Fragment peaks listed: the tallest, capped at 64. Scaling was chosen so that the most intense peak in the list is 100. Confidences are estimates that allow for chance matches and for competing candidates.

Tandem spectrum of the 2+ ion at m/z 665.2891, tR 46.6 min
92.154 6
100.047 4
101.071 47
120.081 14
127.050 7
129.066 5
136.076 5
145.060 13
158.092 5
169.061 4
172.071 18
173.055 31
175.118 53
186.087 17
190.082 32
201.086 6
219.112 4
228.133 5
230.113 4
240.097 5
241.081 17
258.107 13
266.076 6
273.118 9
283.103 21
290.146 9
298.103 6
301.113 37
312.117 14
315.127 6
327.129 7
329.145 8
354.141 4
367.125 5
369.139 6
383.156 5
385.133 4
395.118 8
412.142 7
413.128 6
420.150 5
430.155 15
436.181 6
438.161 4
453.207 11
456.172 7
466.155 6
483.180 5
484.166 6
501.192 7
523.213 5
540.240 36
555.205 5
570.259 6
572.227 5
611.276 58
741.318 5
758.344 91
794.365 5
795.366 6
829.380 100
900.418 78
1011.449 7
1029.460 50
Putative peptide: DGQEAAFASYDR (confident)
PTMs: none
Elemental formula: C56H80N16O22
Precursor mass error: +0.3 ppm
Explained intensity: 81%
Backbone bonds with an ion: 10 of 11
Protein: Tenascin-R (TNR, Q92752)
Position in protein: 1232-1243
Observed mass: 1328.564 Da
Residues whose order the peaks leave open: D1-G2
Fragment ions: y1 = 175.118; y2 = 290.146; y3 = 453.207; y4 = 540.240; y5 = 611.276; y6 = 758.344; y7 = 829.380; y8 = 900.418; y9 = 1029.460; b2 = 173.055; b3 = 301.113; b4 = 430.155; b5 = 501.192; b6 = 572.227; y1-NH3 = 158.092; y3-NH3 = 436.181; y4-NH3 = 523.213; y6-NH3 = 741.318; y9-H2O = 1011.449; y10-H2O^2 = 570.259; b3-H2O = 283.103; b4-H2O = 412.142; b4-NH3 = 413.128; b5-H2O = 483.180; b5-NH3 = 484.166; b6-NH3 = 555.205; a2 = 145.060; a3 = 273.118; internal GQ = 186.087; internal EA = 201.086; internal AF = 219.112; internal QE-CO = 230.113; internal QE-H2O = 240.097; internal QE = 258.107; internal GQE = 315.127; internal QEA = 329.145; imm(Q) = 101.071; imm(F) = 120.081; imm(Y) = 136.076

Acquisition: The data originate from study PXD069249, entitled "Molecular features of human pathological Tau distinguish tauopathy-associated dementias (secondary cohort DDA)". Source organism: Homo sapiens. The digest was prepared with trypsin. Spectra were recorded on Q Exactive HF using HCD fragmentation.